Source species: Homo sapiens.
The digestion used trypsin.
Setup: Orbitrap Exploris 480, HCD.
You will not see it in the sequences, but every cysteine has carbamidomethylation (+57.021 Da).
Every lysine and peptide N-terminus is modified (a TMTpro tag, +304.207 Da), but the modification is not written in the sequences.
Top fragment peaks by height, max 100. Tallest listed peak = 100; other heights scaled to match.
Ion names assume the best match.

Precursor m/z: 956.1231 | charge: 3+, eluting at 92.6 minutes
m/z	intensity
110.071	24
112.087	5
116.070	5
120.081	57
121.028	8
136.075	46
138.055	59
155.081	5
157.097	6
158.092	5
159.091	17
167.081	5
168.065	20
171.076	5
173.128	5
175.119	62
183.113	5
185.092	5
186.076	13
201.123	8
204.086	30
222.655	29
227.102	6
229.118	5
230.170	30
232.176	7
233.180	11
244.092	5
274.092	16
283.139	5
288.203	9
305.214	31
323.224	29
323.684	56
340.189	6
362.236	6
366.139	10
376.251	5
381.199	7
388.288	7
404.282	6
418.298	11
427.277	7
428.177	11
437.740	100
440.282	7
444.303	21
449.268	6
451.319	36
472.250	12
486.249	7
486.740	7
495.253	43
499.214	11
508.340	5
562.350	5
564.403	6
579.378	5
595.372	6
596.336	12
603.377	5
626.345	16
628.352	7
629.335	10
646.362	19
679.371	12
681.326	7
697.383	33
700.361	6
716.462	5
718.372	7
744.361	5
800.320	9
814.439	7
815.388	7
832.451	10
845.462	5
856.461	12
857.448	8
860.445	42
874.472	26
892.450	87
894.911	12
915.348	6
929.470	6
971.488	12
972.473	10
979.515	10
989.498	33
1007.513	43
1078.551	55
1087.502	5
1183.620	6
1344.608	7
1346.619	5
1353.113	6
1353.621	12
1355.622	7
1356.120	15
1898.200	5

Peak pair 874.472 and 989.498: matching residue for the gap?
The interval measures 115.026 and matches asparagine (N) with deamidation, residue mass 115.027.

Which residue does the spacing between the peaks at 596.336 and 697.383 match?
It works out to 101.047, which fits threonine (T) (residue mass 101.048).

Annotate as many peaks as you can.
- 175.119: y1
- 444.303: y3
- 222.655: y3++
- 646.362: y5
- 323.684: y5++
- 381.199: y6++
- 874.472: y7
- 437.740: y7++
- 989.498: y8
- 495.253: y8++
- 681.326: y11++
- 894.911: y15++
- 362.236: b1
- 449.268: b2
- 596.336: b3
- 697.383: b4
- 860.445: b5
- 1007.513: b6
- 1078.551: b7
- 1346.619: b21++
- 158.092: y1-NH3
- 427.277: y3-NH3
- 628.352: y5-H2O
- 629.335: y5-NH3
- 744.361: y6-NH3
- 856.461: y7-H2O
- 857.448: y7-NH3
- 971.488: y8-H2O
- 972.473: y8-NH3
- 486.249: y8-H2O++
- 486.740: y8-NH3++
- 1087.502: y9-NH3
- 1344.608: y11-NH3
- 679.371: b4-H2O
- 832.451: a5
- 979.515: a6
- 157.097: PS-CO internal
- 167.081: PS-H2O internal
- 185.092: PS internal
- 201.123: N[+0.9840]L-CO internal
- 229.118: N[+0.9840]L internal
- 244.092: NE internal
- 428.177: PSNE internal
- 472.250: SDIR internal
- 499.214: SFTY internal
- 112.087: immonium R-NH3
- 120.081: immonium F
- 136.075: immonium Y
- 159.091: immonium W
- 305.214: intact tag

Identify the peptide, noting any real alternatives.
GSFTYFAPSNEAWDN[+0.9840]LDSDIRR (0.99)